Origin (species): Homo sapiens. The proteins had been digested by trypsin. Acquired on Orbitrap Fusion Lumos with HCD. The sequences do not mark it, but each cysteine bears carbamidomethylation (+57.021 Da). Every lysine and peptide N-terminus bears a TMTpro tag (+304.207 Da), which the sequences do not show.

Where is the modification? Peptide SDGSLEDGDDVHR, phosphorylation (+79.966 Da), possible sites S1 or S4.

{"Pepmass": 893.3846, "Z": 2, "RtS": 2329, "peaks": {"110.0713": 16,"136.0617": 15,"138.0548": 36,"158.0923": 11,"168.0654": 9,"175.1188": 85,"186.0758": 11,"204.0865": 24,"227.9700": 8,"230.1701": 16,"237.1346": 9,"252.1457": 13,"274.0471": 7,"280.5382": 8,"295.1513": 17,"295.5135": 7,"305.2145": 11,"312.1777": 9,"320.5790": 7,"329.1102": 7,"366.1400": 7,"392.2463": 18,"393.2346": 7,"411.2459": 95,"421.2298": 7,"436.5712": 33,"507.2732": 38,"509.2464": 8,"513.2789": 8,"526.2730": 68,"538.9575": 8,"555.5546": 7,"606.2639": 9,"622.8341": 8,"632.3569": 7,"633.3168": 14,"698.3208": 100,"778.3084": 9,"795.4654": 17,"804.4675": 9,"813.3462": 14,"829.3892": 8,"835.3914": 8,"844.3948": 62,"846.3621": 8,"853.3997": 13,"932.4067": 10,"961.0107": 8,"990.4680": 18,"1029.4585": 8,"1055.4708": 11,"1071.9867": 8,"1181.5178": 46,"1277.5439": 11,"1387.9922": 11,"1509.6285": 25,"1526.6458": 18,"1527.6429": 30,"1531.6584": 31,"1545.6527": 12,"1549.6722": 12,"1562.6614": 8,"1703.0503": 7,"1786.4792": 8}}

The residue carrying it is S4: SDGS(ph)LEDGDDVHR. Ion(s) b1 at 392.2463 and b2 at 507.2732: match for S4, no match for S1.

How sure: secure
Assignments: y6 at 698.3208, y3 at 411.2459, y1 at 175.1188, y4 at 526.2730, precursor-98^2+ at 844.3948, y11-98 at 1181.5178, b2 at 507.2732, b7-98 at 990.4680, b1 at 392.2463, y2-17 at 295.1513, Imm-H at 110.0713, y7 at 813.3462, b4-98 at 633.3168, y1-17 at 158.0923, b10-98 at 1277.5439, whole tag at 305.2145, y9 at 1055.4708, int(VH) at 237.1346, y2 at 312.1777, y4-17 at 509.2464, y3-18 at 393.2346